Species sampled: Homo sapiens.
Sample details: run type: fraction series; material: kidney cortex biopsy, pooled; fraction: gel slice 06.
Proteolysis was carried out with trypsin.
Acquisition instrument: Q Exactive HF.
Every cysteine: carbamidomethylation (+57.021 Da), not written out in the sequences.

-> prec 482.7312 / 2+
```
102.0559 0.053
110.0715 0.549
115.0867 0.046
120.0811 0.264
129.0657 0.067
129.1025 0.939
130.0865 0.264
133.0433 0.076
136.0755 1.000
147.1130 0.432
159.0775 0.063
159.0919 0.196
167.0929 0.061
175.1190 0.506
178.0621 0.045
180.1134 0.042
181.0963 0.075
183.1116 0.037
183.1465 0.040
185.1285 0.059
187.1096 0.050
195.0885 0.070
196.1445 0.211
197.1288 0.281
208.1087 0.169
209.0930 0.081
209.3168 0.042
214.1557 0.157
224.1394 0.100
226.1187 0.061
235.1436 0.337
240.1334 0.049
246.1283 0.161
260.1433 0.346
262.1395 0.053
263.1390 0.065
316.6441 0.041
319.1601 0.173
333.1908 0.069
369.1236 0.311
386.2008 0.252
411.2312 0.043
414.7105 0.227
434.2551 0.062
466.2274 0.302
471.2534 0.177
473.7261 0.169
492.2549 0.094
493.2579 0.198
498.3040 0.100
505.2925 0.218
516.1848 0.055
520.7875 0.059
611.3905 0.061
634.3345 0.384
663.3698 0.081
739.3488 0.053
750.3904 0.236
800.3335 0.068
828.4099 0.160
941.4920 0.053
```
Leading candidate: QPCIFGDK
Confidence: secure, 99%
Elemental formula: C42H65N11O13S
Precursor mass error: -0.6 ppm
Backbone bonds with an ion: 5 of 7
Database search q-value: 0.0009
Protein: AP-3 complex subunit beta-1 (AP3B1, O00203)
Position in protein: 891-898
Protein's organism: Homo sapiens
Measured neutral mass: 963.448 Da
Order taken from the database: Q1-P2, C3-I4
Ion assignments: [(147.1130, "y1"), (262.1395, "y2"), (319.1601, "y3"), (466.2274, "y4"), (739.3488, "y6"), (226.1187, "b2"), (129.1025, "y1-H2O"), (130.0865, "y1-NH3"), (208.1087, "b2-H2O"), (209.0930, "b2-NH3"), (369.1236, "b3-NH3"), (800.3335, "b7-H2O"), (473.7261, "precursor-H2O^2"), (120.0811, "imm(F)"), (133.0433, "imm(C(cam))")]